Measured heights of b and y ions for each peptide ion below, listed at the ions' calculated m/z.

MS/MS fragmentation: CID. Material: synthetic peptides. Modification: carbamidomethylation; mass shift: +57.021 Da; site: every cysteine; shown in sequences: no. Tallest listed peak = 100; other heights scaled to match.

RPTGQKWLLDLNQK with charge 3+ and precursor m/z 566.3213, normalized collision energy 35
195.111 <2> [y3^2],
251.653 <1> [y4^2],
254.161 <13> [b2],
270.648 <1> [b5^2],
275.171 <2> [y2],
334.696 <2> [b6^2],
355.209 <7> [b3],
389.214 <10> [y3],
412.230 <3> [b4],
422.250 <1> [y7^2],
427.735 <77> [b7^2],
484.277 <58> [b8^2],
502.298 <39> [y4],
515.290 <13> [y8^2],
540.289 <44> [b5],
579.338 <2> [y9^2],
598.333 <51> [b10^2],
617.325 <37> [y5],
654.875 <17> [b11^2],
668.384 <57> [b6],
671.878 <2> [y11^2],
711.896 <11> [b12^2],
722.401 <2> [y12^2],
730.409 <100> [y6],
770.928 <10> [y13^2],
775.926 <16> [b13^2],
843.493 <66> [y7],
854.463 <8> [b7],
967.547 <2> [b8],
1029.573 <13> [y8]

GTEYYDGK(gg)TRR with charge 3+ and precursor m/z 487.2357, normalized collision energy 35
159.076 <6> [b2],
288.119 <3> [b3],
366.217 <24> [y5^2],
423.731 <7> [y6^2],
451.182 <4> [b4],
505.262 <43> [y7^2],
586.794 <70> [y8^2],
614.246 <1> [b5],
643.294 <2> [b10^2],
651.315 <100> [y9^2],
674.406 <3> [y4],
729.273 <1> [b6]

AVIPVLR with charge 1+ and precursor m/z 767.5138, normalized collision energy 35
284.197 <8> [b3],
288.203 <10> [y2],
381.250 <30> [b4],
480.318 <48> [b5],
484.324 <100> [y4],
593.402 <20> [b6],
597.408 <15> [y5],
696.477 <2> [y6]

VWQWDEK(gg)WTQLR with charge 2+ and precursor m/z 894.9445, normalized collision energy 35
286.155 <15> [b2],
288.203 <14> [y2],
414.214 <29> [b3],
416.262 <27> [y3],
473.267 <3> [y6^2],
517.309 <81> [y4],
537.788 <3> [y7^2],
595.302 <3> [y8^2],
600.293 <15> [b4],
687.317 <1> [b9^2],
688.341 <13> [y9^2],
703.389 <97> [y5],
715.320 <17> [b5],
752.371 <37> [y10^2],
844.362 <16> [b6],
845.410 <43> [y11^2],
945.526 <47> [y6],
1074.569 <53> [y7],
1086.500 <31> [b7],
1189.596 <79> [y8],
1272.580 <28> [b8],
1373.627 <16> [b9],
1375.675 <100> [y9],
1501.686 <12> [b10],
1503.734 <18> [y10],
1614.770 <17> [b11]

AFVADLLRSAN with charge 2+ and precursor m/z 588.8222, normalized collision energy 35
204.098 <5> [y2],
219.113 <19> [b2],
291.130 <19> [y3],
318.181 <24> [b3],
389.218 <19> [b4],
430.235 <10> [y8^2],
443.761 <10> [b8^2],
447.231 <86> [y4],
479.769 <14> [y9^2],
487.277 <31> [b9^2],
504.245 <31> [b5],
522.795 <26> [b10^2],
553.304 <19> [y10^2],
560.315 <79> [y5],
617.329 <33> [b6],
673.399 <21> [y6],
730.413 <52> [b7],
788.426 <52> [y7],
859.463 <52> [y8],
886.515 <64> [b8],
958.532 <19> [y9],
973.547 <45> [b9],
1044.584 <100> [b10]

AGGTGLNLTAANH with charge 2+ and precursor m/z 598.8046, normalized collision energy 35
270.120 <10> [y2],
287.135 <7> [b4],
313.666 <1> [y6^2],
341.157 <18> [y3],
344.156 <3> [b5],
370.688 <1> [y7^2],
412.194 <44> [y4],
427.230 <2> [y8^2],
455.741 <2> [y9^2],
457.241 <9> [b6],
506.265 <15> [y10^2],
513.242 <80> [y5],
534.775 <25> [y11^2],
563.286 <12> [y12^2],
571.283 <10> [b7],
626.326 <42> [y6],
684.367 <16> [b8],
740.369 <100> [y7],
785.415 <11> [b9],
853.453 <19> [y8],
856.452 <7> [b10],
910.474 <52> [y9],
927.489 <4> [b11],
1011.522 <2> [y10],
1041.532 <4> [b12]

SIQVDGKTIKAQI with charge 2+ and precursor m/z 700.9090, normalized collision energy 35
201.123 <4> [b2],
260.160 <7> [y2],
329.182 <61> [b3],
331.198 <12> [y3],
364.701 <1> [b7^2],
401.263 <4> [y7^2],
415.224 <4> [b8^2],
428.250 <28> [b4],
429.774 <7> [y8^2],
459.293 <43> [y4],
471.766 <10> [b9^2],
487.287 <3> [y9^2],
535.814 <7> [b10^2],
536.822 <16> [y10^2],
543.277 <43> [b5],
571.332 <14> [b11^2],
572.377 <23> [y5],
600.299 <96> [b6],
635.362 <61> [b12^2],
657.393 <43> [y12^2],
673.424 <57> [y6],
728.394 <19> [b7],
801.519 <12> [y7],
829.441 <22> [b8],
858.541 <100> [y8],
942.525 <80> [b9],
973.568 <97> [y9],
1070.620 <65> [b10],
1072.636 <70> [y10],
1141.658 <55> [b11],
1200.695 <12> [y11]

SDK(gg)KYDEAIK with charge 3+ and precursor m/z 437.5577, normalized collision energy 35
130.602 <1> [y2^2],
147.113 <9> [y1],
203.066 <14> [b2],
223.106 <2> [b3^2],
230.642 <3> [y4^2],
260.197 <7> [y2],
287.153 <2> [b4^2],
288.155 <3> [y5^2],
331.234 <11> [y3],
368.685 <19> [b5^2],
369.687 <7> [y6^2],
426.198 <72> [b6^2],
445.204 <2> [b3],
460.277 <17> [y4],
490.720 <7> [b7^2],
526.238 <20> [b8^2],
554.803 <100> [y8^2],
573.299 <34> [b4],
575.304 <22> [y5],
582.780 <13> [b9^2],
612.317 <14> [y9^2],
738.367 <5> [y6],
866.462 <2> [y7],
1051.469 <2> [b8]

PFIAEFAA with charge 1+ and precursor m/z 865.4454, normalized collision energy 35
245.128 <1> [b2],
358.213 <9> [b3],
429.250 <9> [b4],
508.240 <3> [y5],
558.292 <32> [b5],
621.324 <3> [y6],
705.361 <83> [b6],
768.393 <2> [y7],
776.398 <100> [b7]

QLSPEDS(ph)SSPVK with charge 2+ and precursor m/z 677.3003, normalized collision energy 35
242.150 <18> [b2],
246.181 <4> [y2],
329.182 <12> [b3],
343.234 <19> [y3],
400.165 <7> [y7^2],
426.235 <4> [b4],
430.266 <11> [y4],
464.687 <23> [y8^2],
513.213 <100> [y9^2],
517.298 <5> [y5],
555.277 <59> [b5],
556.729 <44> [y10^2],
613.271 <50> [y11^2],
670.304 <5> [b6],
684.296 <8> [y6],
799.323 <20> [y7],
837.303 <2> [b7],
924.335 <4> [b8],
928.366 <5> [y8],
1011.367 <2> [b9],
1025.419 <41> [y9],
1108.419 <2> [b10],
1112.451 <30> [y10],
1207.488 <8> [b11],
1225.535 <3> [y11]

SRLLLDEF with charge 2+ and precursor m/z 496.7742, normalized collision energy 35
166.086 <37> [y1],
244.140 <8> [b2],
295.129 <11> [y2],
349.713 <2> [b6^2],
357.224 <4> [b3],
410.156 <31> [y3],
414.235 <17> [b7^2],
470.309 <38> [b4],
523.240 <20> [y4],
583.393 <72> [b5],
636.324 <3> [y5],
698.420 <33> [b6],
749.408 <10> [y6],
827.462 <100> [b7]